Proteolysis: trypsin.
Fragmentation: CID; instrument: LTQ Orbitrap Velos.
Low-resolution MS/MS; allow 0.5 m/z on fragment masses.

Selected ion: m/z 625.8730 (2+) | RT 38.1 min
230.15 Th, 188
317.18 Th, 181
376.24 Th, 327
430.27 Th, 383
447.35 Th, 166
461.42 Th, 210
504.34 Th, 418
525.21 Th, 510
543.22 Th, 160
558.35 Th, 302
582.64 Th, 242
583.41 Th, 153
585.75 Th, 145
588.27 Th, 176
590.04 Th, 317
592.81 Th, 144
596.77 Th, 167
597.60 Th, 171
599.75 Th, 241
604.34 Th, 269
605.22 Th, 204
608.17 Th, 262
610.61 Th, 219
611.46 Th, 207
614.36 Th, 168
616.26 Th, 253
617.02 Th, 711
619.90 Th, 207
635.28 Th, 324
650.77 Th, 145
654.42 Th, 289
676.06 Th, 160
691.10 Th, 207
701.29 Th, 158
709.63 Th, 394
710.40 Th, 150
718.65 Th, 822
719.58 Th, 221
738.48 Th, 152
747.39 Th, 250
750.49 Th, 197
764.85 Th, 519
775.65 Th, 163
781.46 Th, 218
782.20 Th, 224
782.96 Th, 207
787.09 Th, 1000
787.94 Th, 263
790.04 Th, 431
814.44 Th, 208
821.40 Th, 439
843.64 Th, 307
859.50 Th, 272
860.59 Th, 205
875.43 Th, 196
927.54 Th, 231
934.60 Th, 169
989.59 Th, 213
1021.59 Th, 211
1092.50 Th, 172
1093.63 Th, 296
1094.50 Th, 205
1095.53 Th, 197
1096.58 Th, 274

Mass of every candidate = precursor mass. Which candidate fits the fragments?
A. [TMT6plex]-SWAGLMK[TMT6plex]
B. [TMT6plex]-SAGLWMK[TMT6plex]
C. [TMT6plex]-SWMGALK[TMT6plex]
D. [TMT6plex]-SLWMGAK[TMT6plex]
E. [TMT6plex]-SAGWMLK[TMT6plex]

D.

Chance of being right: 0.99
Annotated peaks:
* 317.18 = b1
* 376.24 = y1
* 430.27 = b2
* 447.35 = y2
* 504.34 = y3
* 588.27 = a3
* 616.26 = b3
* 617.02 = precursor-H2O++
* 635.28 = y4
* 747.39 = b4
* 821.40 = y5
* 875.43 = b6
* 934.60 = y6